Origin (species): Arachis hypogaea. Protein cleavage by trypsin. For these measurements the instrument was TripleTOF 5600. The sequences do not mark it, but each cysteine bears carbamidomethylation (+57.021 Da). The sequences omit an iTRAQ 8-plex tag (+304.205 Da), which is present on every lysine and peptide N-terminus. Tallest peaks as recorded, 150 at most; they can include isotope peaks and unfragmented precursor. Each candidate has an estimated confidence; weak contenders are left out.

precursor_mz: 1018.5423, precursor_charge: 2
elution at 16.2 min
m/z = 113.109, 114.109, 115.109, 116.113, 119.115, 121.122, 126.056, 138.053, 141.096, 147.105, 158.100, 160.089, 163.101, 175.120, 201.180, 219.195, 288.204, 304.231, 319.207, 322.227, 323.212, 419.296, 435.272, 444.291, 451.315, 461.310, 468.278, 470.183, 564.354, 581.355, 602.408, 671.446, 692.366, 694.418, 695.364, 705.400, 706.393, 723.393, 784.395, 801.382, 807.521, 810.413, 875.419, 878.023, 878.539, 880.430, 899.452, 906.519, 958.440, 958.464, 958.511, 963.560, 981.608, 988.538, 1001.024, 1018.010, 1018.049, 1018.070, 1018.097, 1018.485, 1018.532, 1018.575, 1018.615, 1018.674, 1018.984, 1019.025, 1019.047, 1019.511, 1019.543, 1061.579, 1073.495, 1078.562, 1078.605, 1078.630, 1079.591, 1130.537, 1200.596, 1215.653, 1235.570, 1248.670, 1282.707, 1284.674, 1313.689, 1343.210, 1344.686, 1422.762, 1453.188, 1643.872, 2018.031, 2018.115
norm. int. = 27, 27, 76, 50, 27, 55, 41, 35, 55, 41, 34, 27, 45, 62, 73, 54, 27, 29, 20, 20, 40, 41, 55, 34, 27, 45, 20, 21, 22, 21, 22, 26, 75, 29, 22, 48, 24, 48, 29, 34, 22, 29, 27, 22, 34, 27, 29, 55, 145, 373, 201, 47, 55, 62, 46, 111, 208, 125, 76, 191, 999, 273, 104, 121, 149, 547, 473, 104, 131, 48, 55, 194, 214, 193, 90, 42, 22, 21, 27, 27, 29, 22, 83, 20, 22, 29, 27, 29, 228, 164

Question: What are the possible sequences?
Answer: RFNLAGN[Deamidated]HEQEFLR (high, 99%)

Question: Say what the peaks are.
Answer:
m/z 113.109: tag reporter
m/z 114.109: tag reporter
m/z 115.109: tag reporter
m/z 116.113: tag reporter
m/z 119.115: tag reporter
m/z 121.122: tag reporter
m/z 175.120: y1
m/z 288.204: y2
m/z 435.272: y3
m/z 461.310: b1
m/z 692.366: y5
m/z 694.418: a3
m/z 705.400: b3-NH3
m/z 958.464: y7
m/z 963.560: b6
m/z 1018.532: precursor^2
m/z 1061.579: b7-NH3
m/z 1073.495: y8
m/z 1078.605: b7
m/z 1130.537: y9
m/z 1215.653: b8
m/z 1344.686: b9